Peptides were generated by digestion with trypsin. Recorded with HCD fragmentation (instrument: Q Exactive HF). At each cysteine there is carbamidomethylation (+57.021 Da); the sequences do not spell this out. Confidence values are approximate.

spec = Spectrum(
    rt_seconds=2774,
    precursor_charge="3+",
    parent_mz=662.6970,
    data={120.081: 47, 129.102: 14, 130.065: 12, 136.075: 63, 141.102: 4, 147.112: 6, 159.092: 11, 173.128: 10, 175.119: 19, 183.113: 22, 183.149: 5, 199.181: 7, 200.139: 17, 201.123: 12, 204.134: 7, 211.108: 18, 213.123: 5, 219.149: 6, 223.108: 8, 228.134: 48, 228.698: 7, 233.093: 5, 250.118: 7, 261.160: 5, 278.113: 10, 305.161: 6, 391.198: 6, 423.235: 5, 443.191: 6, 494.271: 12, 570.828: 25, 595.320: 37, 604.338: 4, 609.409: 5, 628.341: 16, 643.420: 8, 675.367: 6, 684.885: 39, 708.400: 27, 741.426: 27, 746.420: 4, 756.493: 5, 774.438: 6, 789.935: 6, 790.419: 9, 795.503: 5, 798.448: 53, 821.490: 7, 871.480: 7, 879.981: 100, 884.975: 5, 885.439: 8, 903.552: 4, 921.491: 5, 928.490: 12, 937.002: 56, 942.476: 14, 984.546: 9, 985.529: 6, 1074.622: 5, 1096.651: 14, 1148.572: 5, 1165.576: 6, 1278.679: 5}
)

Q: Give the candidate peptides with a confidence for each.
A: LNYNLLDRYLITATFR
How sure: confident

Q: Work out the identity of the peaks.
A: 120.081 = imm(F), 136.075 = imm(Y), 175.119 = y1, 200.139 = a2, 211.108 = b2-NH3, 228.134 = b2, 250.118 = internal-NY-CO, 278.113 = internal-NY, 305.161 = y2-NH3, 391.198 = b3, 423.235 = y3, 494.271 = y4, 570.828 = y9^2, 595.320 = y5, 628.341 = y10^2, 684.885 = y11^2, 708.400 = y6, 741.426 = y12^2, 789.935 = y13-NH3^2, 798.448 = y13^2, 821.490 = y7, 879.981 = y14^2, 928.490 = y15-NH3^2, 937.002 = y15^2, 984.546 = y8, 1148.572 = b9-NH3, 1278.679 = b10

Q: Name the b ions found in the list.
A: b2, b3 and b10.

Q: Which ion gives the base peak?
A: Ion: y14^2. m/z: 879.981. Corresponds to the last 14 residues (YNLLDRYLITATFR), charge 2+.